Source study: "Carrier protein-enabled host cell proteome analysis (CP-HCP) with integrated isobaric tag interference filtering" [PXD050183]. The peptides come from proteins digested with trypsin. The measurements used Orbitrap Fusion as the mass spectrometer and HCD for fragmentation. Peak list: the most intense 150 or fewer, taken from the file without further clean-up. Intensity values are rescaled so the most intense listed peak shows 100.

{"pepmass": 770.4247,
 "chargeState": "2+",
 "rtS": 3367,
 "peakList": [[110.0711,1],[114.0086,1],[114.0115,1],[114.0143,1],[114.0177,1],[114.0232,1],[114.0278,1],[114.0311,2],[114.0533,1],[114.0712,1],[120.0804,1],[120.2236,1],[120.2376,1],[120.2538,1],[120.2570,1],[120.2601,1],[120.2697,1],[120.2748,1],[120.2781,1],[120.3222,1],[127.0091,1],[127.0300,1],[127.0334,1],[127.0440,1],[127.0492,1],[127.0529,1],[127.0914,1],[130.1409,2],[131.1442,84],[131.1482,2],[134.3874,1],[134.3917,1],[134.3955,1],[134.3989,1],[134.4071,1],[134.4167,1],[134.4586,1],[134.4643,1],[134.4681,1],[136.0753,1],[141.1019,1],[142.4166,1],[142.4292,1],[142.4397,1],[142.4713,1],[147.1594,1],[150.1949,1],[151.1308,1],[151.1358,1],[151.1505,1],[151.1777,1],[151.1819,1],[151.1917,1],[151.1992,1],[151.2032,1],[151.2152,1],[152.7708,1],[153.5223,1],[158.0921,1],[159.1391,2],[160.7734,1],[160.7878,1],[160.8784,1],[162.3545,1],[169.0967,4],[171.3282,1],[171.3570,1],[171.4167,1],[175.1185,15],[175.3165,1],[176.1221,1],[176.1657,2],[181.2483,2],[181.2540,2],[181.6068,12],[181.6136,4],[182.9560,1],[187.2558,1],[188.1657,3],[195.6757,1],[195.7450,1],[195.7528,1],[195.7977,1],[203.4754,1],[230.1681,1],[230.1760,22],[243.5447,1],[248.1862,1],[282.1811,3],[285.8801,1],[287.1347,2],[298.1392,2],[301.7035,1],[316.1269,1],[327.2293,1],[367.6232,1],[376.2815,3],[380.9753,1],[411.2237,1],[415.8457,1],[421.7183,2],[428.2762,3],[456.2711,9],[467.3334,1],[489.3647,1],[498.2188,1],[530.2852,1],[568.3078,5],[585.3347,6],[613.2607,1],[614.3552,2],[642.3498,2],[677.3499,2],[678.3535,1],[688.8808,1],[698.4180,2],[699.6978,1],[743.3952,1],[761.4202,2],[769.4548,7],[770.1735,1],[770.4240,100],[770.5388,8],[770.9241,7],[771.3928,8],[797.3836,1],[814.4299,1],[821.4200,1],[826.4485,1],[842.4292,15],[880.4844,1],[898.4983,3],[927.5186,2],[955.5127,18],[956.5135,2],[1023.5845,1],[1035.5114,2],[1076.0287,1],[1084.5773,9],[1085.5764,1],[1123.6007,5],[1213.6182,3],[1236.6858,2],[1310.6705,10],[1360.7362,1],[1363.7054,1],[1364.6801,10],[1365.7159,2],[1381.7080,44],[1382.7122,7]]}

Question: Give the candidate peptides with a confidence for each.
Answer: [TMT6plex]-PEWEALPAIER
Estimated confidence: 99%
Alternatives: none found

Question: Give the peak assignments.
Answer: tag reporter = 130.1409; tag reporter = 131.1442; tag reporter = 131.1482; y1-NH3 = 158.0921; y1 = 175.1185; y1 13C = 176.1221; tag ion = 230.1681; internal ALP = 282.1811; y2-NH3 = 287.1347; b1 = 327.2293; internal EALP = 411.2237; a2 = 428.2762; b2 = 456.2711; y5-NH3 = 568.3078; y5 = 585.3347; a3 = 614.3552; b3 = 642.3498; y6 = 698.4180; prec-H2O²⁺ = 761.4202; prec²⁺ = 770.4240; prec²⁺ 13C = 770.9241; a5 = 814.4299; b5 = 842.4292; y8-H2O = 880.4844; y8 = 898.4983; a6 = 927.5186; b6 = 955.5127; b6 13C = 956.5135; y9 = 1084.5773; y9 13C = 1085.5764; b8 = 1123.6007; y10 = 1213.6182; b9 = 1236.6858; b10 = 1365.7159

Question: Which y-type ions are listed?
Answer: y1, y5, y6, y8, y9 and y10.

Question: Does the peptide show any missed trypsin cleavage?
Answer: No.

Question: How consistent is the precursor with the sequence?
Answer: Calculated m/z: 770.4221; error: +3.4 ppm.

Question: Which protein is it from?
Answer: Lactaldehyde dehydrogenase (aldA, P25553), residues 58 to 68.